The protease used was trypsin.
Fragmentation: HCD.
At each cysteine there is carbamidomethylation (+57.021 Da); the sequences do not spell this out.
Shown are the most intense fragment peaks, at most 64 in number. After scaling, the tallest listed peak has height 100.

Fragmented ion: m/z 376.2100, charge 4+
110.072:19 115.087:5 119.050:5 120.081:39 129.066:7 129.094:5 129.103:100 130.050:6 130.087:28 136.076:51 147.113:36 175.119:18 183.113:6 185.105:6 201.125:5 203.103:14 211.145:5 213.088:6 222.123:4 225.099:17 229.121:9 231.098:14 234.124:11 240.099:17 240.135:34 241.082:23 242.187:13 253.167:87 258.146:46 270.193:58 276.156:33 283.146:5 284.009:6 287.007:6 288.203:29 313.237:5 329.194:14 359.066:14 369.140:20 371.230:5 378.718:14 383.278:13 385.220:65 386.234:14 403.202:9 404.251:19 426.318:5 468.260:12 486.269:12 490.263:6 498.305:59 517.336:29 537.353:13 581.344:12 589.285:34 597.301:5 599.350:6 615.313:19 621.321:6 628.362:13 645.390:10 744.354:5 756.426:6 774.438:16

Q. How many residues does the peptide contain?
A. It contains 12 residues.

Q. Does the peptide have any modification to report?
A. No, none.

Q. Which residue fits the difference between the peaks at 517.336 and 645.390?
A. Gap: 128.054 | Match: glutamine (Q) | Residue mass: 128.059

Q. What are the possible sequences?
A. IRLDTEEQLKEK (very high, 99%)

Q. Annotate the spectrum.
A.
y1-H2O 129.103
b2-NH3 253.167
int(RLD) 385.220
b4 498.305
b2 270.193
y2-H2O 258.146
y1 147.113
y2 276.156
y4 517.336
y1-NH3 130.087
y3 404.251
y6 774.438
int(TE-CO) 203.103
y6-H2O^2 378.718
int(TE) 231.098
b3 383.278
int(LK) 242.187
y5-NH3 628.362
int(RLDT) 486.269
b5-H2O 581.344
y5 645.390
int(LD) 229.121
y6-H2O 756.426
int(TE-H2O) 213.088
b5 599.350
int(LD-CO) 201.125
int(LKE) 371.230

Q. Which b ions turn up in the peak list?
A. b2, b3, b4 and b5.

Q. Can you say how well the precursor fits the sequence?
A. The deviation from the calculated m/z of 376.2110 is -2.6 ppm.

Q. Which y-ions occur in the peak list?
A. y1, y2, y3, y4, y5 and y6.